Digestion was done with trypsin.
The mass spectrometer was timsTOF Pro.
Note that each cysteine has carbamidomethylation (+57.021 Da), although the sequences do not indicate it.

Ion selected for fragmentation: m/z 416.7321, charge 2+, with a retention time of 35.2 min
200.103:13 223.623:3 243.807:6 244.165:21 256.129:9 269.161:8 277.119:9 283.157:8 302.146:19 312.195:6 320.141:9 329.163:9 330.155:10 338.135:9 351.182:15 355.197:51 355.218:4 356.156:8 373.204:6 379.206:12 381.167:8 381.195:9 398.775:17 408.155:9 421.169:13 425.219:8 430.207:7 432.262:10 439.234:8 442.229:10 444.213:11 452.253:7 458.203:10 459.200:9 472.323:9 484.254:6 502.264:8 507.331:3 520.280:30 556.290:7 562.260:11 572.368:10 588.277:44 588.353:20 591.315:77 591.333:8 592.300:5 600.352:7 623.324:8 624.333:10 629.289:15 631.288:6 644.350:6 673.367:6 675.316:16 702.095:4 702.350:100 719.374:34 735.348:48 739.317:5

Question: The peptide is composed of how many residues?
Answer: The peptide has 7 residues.

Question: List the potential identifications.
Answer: IQAFEPK (0.99)

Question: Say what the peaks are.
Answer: {"244.165": "y2", "373.204": "y3", "520.280": "y4", "591.315": "y5", "719.374": "y6", "355.197": "y3-H2O", "502.264": "y4-H2O", "702.350": "y6-NH3", "351.182": "y6-H2O^2"}

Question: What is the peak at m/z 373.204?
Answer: That's y3 at m/z 373.204, in other words the last 3 residues (EPK), charge 1+.

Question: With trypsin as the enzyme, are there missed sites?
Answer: None were missed.